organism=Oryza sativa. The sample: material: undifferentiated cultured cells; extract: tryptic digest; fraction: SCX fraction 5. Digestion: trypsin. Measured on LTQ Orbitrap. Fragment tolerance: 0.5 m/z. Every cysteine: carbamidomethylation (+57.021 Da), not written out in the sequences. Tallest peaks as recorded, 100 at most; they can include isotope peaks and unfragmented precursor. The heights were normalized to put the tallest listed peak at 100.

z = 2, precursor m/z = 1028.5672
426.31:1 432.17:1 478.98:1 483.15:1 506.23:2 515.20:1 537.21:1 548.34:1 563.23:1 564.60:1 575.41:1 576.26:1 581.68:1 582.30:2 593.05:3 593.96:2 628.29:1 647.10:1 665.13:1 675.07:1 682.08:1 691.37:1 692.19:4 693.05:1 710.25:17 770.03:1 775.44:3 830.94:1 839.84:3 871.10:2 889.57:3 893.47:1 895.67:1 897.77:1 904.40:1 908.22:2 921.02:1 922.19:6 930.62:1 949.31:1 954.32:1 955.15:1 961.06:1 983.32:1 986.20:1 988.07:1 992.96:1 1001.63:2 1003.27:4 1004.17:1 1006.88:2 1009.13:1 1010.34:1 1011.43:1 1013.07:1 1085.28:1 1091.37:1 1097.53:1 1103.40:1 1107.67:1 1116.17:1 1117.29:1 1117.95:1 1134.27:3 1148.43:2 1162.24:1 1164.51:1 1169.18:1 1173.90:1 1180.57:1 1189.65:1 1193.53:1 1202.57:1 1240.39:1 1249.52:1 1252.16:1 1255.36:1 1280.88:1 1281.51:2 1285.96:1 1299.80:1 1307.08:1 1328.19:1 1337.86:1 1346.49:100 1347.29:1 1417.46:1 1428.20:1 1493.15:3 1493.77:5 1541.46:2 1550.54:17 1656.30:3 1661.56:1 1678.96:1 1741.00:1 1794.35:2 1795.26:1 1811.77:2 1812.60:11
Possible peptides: {"YDVQGFPTILFFIDGVPK": "almost certain, 99%"}
Modifications: none
Elemental formula: C101H146N20O26
Calculated mass: 2055.0717 Da
Precursor error: +23.4 ppm
Share of listed intensity explained: 66%
Backbone bonds with an ion: 9 of 17
Source protein: Protein disulfide isomerase-like 1-4 (PDIL1-4, Q67IX6)
Observed mass: 2055.120 Da
Fragment ions:
692.19 b6-H2O
710.25 b6
775.44 y7
839.84 y15++
889.57 y16++
922.19 y8
1003.27 b9-H2O
1134.27 b10
1346.49 y12
1493.77 y13
1541.46 b13
1550.54 y14
1812.60 b16